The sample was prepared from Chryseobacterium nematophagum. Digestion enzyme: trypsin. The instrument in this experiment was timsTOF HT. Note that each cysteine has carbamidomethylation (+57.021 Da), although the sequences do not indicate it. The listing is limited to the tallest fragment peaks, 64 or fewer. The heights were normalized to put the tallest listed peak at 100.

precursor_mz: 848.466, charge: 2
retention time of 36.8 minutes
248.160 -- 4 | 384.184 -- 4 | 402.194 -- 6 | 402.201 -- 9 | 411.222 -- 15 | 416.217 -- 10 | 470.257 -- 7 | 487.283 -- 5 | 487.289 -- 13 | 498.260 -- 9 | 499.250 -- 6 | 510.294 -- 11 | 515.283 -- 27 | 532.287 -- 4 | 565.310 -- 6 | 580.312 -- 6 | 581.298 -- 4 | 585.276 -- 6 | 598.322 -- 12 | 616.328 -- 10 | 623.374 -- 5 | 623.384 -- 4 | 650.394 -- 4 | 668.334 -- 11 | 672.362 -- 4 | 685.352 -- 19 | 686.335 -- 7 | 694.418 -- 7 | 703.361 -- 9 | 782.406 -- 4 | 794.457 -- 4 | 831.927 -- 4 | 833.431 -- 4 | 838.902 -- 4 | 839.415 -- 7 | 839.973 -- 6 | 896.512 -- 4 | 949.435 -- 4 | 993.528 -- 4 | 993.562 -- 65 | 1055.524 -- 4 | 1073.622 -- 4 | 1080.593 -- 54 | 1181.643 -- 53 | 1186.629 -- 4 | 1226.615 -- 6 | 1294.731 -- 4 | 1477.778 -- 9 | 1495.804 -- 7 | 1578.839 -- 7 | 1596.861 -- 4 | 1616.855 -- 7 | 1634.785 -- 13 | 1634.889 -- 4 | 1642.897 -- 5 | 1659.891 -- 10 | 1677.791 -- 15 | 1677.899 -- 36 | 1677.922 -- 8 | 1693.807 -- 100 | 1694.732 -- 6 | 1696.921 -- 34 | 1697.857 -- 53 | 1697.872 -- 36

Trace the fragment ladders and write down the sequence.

From precursor m/z 848.466 and charge 2+, the neutral mass comes to 1694.917 Da.

Take water plus a proton (19.018) as the start and read the y series from the C-terminus:
y2 248.160: +229.142 = possibly K + T (order not shown)
y3 411.222: +163.062 = Y
y4 510.294: +99.072 = V
y5 623.374: +113.080 = L/I
y6 694.418: +71.044 = A
y8 896.512: +202.094 = possibly A + M, or T + T (order not shown)
y9 993.562: +97.050 = P
y10 1080.593: +87.031 = S
y11 1181.643: +101.050 = T
y12 1294.731: +113.088 = L/I
y14 1495.804: +201.073 = possibly N + S (order not shown)
y15 1596.861: +101.057 = T
Difference between MH+ and the last y ion: 99.06 = V

From the N-terminus, the b series, with one proton (1.007) as its origin:
b ion 402.201: +401.194 = a stretch that the mass alone does not identify
b ion 515.283: +113.082 = L/I
b ion 616.328: +101.045 = T
b ion 703.361: +87.033 = S
b ion 1186.629: +483.268 = a stretch that the mass alone does not identify

Partial sequence: VT<gap 201.073>LTSP<gap 202.094>ALVY<gap 229.142>. I and L are not distinguished.

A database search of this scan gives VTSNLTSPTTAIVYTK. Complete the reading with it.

Gap 201.073 -> SN (201.075)
Gap 202.094 -> TT (202.095)
Gap 229.142 -> TK (229.143)
Whole peptide: calculated 1694.909 Da, measured 1694.917.

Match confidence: almost certain, 99%
Peak labels:
y2	248.160
b4-H2O	384.184
b4	402.201
y3	411.222
int. TSNL	416.217
a5	487.289
b5-NH3	498.260
y4	510.294
b5	515.283
y10-NH3++	532.287
b6-H2O	598.322
b6	616.328
y5	623.374
b7-H2O	685.352
b7-NH3	686.335
y6	694.418
b7	703.361
b8-H2O	782.406
y8	896.512
y9	993.562
b11-H2O	1055.524
y10	1080.593
y11	1181.643
b12	1186.629
y12	1294.731
y14-H2O	1477.778
y14	1495.804
y15-H2O	1578.839
y15	1596.861